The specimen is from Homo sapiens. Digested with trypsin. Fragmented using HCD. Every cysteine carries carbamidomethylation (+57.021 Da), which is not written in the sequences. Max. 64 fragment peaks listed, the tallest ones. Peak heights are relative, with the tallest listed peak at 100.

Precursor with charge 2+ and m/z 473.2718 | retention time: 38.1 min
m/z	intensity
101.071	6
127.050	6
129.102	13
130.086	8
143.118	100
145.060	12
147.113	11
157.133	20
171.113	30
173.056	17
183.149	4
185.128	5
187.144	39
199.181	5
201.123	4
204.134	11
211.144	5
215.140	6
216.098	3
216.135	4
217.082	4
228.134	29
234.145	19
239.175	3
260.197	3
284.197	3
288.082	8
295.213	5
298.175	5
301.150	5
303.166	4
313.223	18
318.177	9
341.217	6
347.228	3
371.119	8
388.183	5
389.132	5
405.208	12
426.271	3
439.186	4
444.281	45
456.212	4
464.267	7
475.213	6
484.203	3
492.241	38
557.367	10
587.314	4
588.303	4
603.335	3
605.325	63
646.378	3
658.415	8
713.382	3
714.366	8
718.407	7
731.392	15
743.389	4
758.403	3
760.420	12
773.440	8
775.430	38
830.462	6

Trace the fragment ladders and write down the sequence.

For precursor m/z 473.2718 and charge 2+: neutral mass 944.529 Da.

The y ions, taken from the C-terminus, build up from water plus a proton (19.018):
y1 147.113: +128.095 = K
y2 204.134: +57.021 = G
y3 318.177: +114.043 = N
y4 405.208: +87.031 = S
y5 492.241: +87.033 = S
y6 605.325: +113.084 = L/I
y7 718.407: +113.082 = L/I
y8 775.430: +57.023 = G
The whole peptide (MH+) lies 170.11 above the last y ion, matching a gap that could be A + V, or G + L/I

From a start of one proton (1.007), the b ions read from the N-terminal end:
b2 171.113: +170.106 = a gap that could be A + V, or G + L/I
b3 228.134: +57.021 = G
b4 341.217: +113.083 = L/I

Partial sequence: [gap 170.106]GLLSSNGK. L stands for leucine or isoleucine, which have the same mass.

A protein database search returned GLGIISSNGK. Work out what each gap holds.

- GL: calculated 170.106, observed 170.106
The peptide's calculated mass is 944.529 Da.

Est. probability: 99%
Peak identities:
129.10: y1-H2O
130.09: y1-NH3
143.12: a2
147.11: y1
171.11: b2
201.12: internal-IS
204.13: y2
228.13: b3
284.20: internal-LGI
301.15: y3-NH3
303.17: y6(2+)
313.22: a4
318.18: y3
341.22: b4
388.18: y4-NH3
405.21: y4
464.27: precursor-H2O(2+)
475.21: y5-NH3
492.24: y5
587.31: y6-H2O
588.30: y6-NH3
605.33: y6
718.41: y7
758.40: y8-NH3
775.43: y8